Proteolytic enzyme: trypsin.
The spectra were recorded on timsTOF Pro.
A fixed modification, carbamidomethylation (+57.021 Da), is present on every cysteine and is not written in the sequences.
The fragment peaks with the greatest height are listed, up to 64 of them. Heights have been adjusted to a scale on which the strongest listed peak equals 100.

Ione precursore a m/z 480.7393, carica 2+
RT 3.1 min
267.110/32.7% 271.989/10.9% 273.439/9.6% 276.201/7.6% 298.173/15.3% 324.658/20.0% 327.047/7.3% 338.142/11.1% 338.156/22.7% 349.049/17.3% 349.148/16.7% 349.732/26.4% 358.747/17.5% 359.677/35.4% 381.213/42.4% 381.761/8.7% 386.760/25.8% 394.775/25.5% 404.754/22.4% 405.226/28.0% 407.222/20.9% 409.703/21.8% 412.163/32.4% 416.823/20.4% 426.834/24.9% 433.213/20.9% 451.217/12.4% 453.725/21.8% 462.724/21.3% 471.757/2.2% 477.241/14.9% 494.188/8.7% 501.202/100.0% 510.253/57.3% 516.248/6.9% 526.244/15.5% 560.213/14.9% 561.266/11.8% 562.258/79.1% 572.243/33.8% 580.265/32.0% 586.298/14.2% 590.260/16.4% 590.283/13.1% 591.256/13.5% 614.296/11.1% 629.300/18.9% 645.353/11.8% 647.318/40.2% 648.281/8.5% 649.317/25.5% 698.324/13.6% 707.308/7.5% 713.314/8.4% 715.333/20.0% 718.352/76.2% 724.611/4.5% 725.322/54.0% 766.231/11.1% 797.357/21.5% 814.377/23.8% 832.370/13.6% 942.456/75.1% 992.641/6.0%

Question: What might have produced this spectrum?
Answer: ELAHEYAK (confidence 0.99)

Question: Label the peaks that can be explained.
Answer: 359.677 [y6²⁺]; 381.213 [y3]; 407.222 [y7-H2O²⁺]; 433.213 [b4-H2O]; 510.253 [y4]; 562.258 [b5-H2O]; 580.265 [b5]; 629.300 [y5-H2O]; 647.318 [y5]; 718.352 [y6]; 725.322 [b6-H2O]; 814.377 [b7]

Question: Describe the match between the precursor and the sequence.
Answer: Using the theoretical m/z of 480.7429, one obtains an error of -7.5 ppm.

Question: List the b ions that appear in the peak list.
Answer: b5 and b7.